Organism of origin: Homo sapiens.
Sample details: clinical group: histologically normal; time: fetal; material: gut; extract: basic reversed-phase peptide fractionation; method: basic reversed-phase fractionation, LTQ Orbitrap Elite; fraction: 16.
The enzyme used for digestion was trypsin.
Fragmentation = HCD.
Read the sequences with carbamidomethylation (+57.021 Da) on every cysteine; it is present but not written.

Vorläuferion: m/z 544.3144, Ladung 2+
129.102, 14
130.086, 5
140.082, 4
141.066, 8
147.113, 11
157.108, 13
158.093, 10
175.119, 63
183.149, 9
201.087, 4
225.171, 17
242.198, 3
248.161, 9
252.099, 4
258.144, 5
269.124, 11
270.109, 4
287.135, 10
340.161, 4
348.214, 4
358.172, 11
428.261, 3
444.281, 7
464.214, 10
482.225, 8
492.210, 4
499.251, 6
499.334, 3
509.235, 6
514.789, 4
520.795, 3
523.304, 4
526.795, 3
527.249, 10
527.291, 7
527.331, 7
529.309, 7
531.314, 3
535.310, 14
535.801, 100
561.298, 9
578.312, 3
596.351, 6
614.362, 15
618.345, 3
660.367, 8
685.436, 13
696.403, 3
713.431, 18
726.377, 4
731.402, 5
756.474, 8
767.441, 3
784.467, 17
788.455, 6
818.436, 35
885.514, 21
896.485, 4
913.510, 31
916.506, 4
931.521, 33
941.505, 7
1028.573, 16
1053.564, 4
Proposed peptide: RISAVSVAER (prob. 0.80); else RISAVSVAQ[Deamidated]R (prob. 0.10)
More than one sequence is compatible with the scan.
Precursor neutral mass: 1086.614 Da
Annotation, assuming the first:
129.102, 14 none
130.086, 5 none
140.082, 4 none
141.066, 8 none
147.113, 11 none
157.108, 13 y1-H2O
158.093, 10 y1-NH3
175.119, 63 y1
183.149, 9 none
201.087, 4 AE internal
225.171, 17 none
242.198, 3 a2
248.161, 9 none
252.099, 4 none
258.144, 5 SAV internal
269.124, 11 none
270.109, 4 none
287.135, 10 y2-NH3
340.161, 4 none
348.214, 4 b7-H2O++
358.172, 11 y3-NH3
428.261, 3 b4
444.281, 7 none
464.214, 10 none
482.225, 8 none
492.210, 4 none
499.251, 6 none
499.334, 3 a5
509.235, 6 none
514.789, 4 none
520.795, 3 none
523.304, 4 none
526.795, 3 none
527.249, 10 none
527.291, 7 none
527.331, 7 b5
529.309, 7 none
531.314, 3 none
535.310, 14 p-H2O++
535.801, 100 p-NH3++
561.298, 9 y5
578.312, 3 none
596.351, 6 b6-H2O
614.362, 15 b6
618.345, 3 none
660.367, 8 y6
685.436, 13 a7
696.403, 3 b7-NH3
713.431, 18 b7
726.377, 4 none
731.402, 5 y7
756.474, 8 a8
767.441, 3 b8-NH3
784.467, 17 b8
788.455, 6 none
818.436, 35 y8
885.514, 21 a9
896.485, 4 b9-NH3
913.510, 31 b9
916.506, 4 none
931.521, 33 y9
941.505, 7 none
1028.573, 16 none
1053.564, 4 none